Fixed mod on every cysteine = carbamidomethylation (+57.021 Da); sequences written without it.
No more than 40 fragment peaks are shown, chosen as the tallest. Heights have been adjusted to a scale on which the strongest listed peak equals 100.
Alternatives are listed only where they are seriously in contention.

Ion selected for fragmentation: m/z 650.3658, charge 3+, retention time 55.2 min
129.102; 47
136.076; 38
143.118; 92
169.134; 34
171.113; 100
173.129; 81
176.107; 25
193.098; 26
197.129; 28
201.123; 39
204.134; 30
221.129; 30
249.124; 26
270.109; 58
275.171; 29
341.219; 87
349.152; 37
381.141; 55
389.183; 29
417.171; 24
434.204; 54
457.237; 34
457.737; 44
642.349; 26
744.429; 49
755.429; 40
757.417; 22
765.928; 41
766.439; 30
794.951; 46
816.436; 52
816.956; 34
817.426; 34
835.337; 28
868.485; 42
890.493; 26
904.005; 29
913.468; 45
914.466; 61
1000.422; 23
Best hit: unknown
Neutral mass: 1948.076 Da

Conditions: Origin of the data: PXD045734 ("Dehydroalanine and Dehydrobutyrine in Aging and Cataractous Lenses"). Sampled organism(s): Homo sapiens. Sample conditions: material: lens fiber cells; extract: urea-insoluble fraction; lens region: outer nucleus. Digested with trypsin. Acquired on Q Exactive with HCD.